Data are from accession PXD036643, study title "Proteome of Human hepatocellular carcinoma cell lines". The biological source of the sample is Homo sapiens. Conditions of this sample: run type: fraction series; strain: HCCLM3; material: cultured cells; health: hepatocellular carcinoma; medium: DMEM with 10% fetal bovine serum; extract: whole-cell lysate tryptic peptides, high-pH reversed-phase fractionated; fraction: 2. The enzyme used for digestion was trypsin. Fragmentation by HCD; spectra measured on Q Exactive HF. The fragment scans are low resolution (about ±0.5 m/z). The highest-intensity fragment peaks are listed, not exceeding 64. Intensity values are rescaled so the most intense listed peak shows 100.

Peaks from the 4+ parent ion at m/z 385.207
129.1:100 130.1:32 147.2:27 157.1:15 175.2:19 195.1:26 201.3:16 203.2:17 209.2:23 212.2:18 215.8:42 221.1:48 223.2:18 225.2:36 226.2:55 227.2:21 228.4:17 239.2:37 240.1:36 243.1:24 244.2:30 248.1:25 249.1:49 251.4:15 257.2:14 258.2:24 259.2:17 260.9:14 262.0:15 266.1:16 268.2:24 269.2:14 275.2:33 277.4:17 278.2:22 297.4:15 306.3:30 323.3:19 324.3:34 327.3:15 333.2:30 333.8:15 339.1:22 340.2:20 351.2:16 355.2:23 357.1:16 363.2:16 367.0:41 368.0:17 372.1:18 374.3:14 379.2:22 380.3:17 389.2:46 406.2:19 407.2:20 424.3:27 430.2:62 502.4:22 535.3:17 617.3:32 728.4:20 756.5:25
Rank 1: LQHGTQQQDLNKK - near certain
Modified residues: none | Theoretical neutral mass: 1536.8009 Da | Matched intensity: 22% | Bonds covered: 7 of 12 | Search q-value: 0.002 | From protein: Telomeric repeat-binding factor 1 (TERF1, P54274) | Protein's organism: Homo sapiens | Observed mass: 1536.799 Da
Matched peaks: y1 at 147.2 | y2 at 275.2 | y3 at 389.2 | y4 at 502.4 | y5 at 617.3 | b3 at 379.2 | b6(2+) at 333.2 | y1-H2O at 129.1 | y2-H2O at 257.2 | y2-NH3 at 258.2 | a3 at 351.2